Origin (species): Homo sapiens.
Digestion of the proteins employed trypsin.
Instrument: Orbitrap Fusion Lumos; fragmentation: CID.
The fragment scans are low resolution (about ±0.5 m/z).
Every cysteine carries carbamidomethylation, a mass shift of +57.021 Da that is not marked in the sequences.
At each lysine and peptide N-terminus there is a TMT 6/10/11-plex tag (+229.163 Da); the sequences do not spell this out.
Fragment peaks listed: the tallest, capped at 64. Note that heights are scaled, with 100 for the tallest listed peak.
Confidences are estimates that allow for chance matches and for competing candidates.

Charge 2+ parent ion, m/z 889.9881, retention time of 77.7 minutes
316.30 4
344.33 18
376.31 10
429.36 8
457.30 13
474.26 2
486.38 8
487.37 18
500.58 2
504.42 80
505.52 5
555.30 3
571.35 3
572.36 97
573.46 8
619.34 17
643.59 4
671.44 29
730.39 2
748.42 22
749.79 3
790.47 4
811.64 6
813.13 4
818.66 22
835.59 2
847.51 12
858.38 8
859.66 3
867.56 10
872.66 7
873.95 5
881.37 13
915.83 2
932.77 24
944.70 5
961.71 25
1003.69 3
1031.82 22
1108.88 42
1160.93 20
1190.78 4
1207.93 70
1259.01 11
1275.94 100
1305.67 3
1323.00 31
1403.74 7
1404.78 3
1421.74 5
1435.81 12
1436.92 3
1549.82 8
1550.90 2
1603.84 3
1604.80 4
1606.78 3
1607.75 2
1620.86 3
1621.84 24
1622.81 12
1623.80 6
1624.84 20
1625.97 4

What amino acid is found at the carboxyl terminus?
K, lysine.

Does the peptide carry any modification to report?
No reportable modification.

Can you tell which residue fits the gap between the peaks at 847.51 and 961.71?
With a residue mass of 114.04, asparagine (N) matches the gap of 114.20.

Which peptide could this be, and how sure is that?
1) NIDVFNVEDQK: 0.99

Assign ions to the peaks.
1275.94 -> b9, 572.36 -> b3, 504.42 -> y2, 1207.93 -> y8, 1108.88 -> y7, 1323.00 -> y9, 671.44 -> b4, 961.71 -> y6, 932.77 -> b6, 1031.82 -> b7, 748.42 -> y4, 818.66 -> b5, 1160.93 -> b8, 487.37 -> y2-NH3, 344.33 -> b1, 619.34 -> y3, 457.30 -> b2, 881.37 -> precursor-H2O++, 847.51 -> y5, 1435.81 -> y10, 376.31 -> y1, 429.36 -> a2, 573.46 -> b3 isotope, 486.38 -> y2-H2O, 1403.74 -> b10, 944.70 -> y6-NH3, 505.52 -> y2 isotope, 1190.78 -> y8-NH3, 643.59 -> a4, 316.30 -> a1, 1404.78 -> b10 isotope, 1003.69 -> a7, 1305.67 -> y9-NH3, 1436.92 -> y10 isotope, 730.39 -> y4-H2O